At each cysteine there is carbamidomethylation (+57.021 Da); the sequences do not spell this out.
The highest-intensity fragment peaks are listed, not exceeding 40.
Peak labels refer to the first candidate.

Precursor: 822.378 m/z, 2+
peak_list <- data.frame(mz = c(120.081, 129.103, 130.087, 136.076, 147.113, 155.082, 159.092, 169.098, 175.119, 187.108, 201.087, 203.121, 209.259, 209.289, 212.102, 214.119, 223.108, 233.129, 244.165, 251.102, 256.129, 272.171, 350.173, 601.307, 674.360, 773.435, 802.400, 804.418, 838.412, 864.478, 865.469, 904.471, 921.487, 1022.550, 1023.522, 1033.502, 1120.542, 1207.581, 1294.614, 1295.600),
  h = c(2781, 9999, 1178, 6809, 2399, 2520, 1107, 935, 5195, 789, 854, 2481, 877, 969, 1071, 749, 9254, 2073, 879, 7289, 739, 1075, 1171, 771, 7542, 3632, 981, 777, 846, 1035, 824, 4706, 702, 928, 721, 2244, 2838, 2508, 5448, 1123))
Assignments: 136.076 is imm. Y | 169.098 is int(VS-H2O) | 175.119 is y1 | 187.108 is int(VS) | 214.119 is int(VGG) | 223.108 is a2 | 251.102 is b2 | 350.173 is b3 | 674.360 is y8 | 773.435 is y9 | 904.471 is y10 | 1033.502 is y11 | 1120.542 is y12 | 1207.581 is y13 | 1294.614 is y14
Match: SYVSSSEMVGGGLASGR - very strong, 99%
Modifications: none; Formula: C67H110N20O26S; Theoretical neutral mass: 1642.7621 Da; Share of listed intensity explained: 61%; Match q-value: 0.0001; Organism: Felis catus; Precursor neutral mass: 1642.741 Da

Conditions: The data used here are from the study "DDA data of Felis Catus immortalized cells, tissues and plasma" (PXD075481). Species: Felis catus. Sample details: material: brain tissue; health: healthy. Proteolytic enzyme: trypsin. The instrument in this experiment was Q Exactive HF; ions were fragmented by HCD.